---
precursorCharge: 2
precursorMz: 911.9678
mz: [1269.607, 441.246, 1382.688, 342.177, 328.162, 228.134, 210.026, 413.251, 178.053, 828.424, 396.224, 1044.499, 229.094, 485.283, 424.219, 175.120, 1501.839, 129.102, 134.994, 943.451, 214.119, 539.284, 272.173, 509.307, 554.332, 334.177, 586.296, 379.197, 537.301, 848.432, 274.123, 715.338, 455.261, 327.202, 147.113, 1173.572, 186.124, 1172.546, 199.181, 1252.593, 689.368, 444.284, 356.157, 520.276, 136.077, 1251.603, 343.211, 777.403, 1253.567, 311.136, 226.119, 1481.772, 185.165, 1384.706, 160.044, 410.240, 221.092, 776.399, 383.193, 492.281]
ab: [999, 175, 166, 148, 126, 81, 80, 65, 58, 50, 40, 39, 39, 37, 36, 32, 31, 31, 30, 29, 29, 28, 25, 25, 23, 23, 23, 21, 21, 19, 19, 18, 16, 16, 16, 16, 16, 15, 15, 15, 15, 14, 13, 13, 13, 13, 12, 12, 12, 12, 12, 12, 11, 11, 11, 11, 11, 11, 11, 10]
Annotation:
y1	175.120
y2	272.173
y3	343.211
y5	586.296
y6	715.338
y7	828.424
y8	943.451
y9	1044.499
y10	1172.546
y11	1269.607
y12	1382.688
y13	1481.772
b2	228.134
b3	342.177
b4	441.246
b5	554.332
y11-H2O	1251.603
y11-NH3	1252.593
b4-NH3	424.219
b5-NH3	537.301
a4	413.251
internal-NV-CO	186.124
internal-NV	214.119
internal-PQ	226.119
internal-NN	229.094
internal-NVL	327.202
internal-NNV	328.162
Sequences that fit:
1) INNVLPQTDIENEAPR (prob. 0.99)
Modified residues: none
Theoretical neutral mass: 1821.9221 Da
Share of listed intensity explained: 76%
Bond coverage: 13 of 15
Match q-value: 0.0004

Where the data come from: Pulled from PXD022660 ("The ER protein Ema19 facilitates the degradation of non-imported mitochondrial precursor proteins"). Species listed for the study: Chlamydomonas reinhardtii and Saccharomyces cerevisiae. Proteolysis was carried out with trypsin. The instrument in this experiment was Q Exactive HF. Charge deconvolution was applied to those fragments whose charge was readable.